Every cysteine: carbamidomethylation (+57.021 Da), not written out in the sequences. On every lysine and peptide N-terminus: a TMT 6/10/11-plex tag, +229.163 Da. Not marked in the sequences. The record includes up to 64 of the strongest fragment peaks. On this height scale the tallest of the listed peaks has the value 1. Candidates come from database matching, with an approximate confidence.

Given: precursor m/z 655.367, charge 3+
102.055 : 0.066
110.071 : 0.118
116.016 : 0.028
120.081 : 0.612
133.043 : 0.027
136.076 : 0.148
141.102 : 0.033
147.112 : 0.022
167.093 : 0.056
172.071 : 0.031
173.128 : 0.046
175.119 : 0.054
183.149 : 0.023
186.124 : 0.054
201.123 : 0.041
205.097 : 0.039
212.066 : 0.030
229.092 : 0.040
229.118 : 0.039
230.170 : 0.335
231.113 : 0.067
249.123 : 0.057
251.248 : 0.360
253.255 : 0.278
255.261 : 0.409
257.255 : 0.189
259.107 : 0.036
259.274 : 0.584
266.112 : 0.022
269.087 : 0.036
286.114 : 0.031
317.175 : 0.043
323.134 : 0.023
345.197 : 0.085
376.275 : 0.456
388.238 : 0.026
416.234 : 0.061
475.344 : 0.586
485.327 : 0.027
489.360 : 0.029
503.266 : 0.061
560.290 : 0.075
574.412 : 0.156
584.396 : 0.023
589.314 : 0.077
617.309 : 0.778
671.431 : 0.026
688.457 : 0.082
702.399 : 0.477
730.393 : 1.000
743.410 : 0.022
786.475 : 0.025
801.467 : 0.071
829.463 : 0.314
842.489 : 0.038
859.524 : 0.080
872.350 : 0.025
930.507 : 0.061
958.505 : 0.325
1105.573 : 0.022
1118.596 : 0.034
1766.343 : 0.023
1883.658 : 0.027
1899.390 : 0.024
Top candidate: DASGGLVEFGNNVVK
ID confidence: secure, 99%
Molecular formula: C81[13C]8H144N20[15N]2O27; Backbone bonds with an ion: 13 of 14; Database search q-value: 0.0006; Protein: Integrin alpha 9 (MGAL_10B013679, A0A8B6HJY6); Residues: 220-234; Taxon: Mytilus galloprovincialis; Measured neutral mass: 1963.079 Da
Explained peaks:
376.275: y1
475.344: y2
574.412: y3
688.457: y4
859.524: y6
345.197: b1
416.234: b2
503.266: b3
560.290: b4
617.309: b5
730.393: b6
829.463: b7
958.505: b8
1105.573: b9
671.431: y4-NH3
842.489: y6-NH3
1118.596: y8-NH3
388.238: a2
589.314: a5
702.399: a6
801.467: a7
930.507: a8
172.071: internal GN
201.123: internal VE-CO
205.097: internal FG
229.092: internal NN
229.118: internal VE
286.114: internal GNN
102.055: E immonium
120.081: F immonium
230.170: intact tag

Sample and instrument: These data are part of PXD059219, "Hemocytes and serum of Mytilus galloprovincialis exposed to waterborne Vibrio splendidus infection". Sample from Mytilus galloprovincialis. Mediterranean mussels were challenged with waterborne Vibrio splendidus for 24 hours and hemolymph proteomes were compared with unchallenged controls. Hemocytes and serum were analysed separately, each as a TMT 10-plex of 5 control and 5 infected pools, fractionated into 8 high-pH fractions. Experimental condition: run type: fraction series; material: hemocytes; tmt mix: 5 control and 5 Vibrio splendidus infected pools; fraction: high pH fraction 5. The digest was prepared with trypsin. Recorded on LTQ Orbitrap Elite.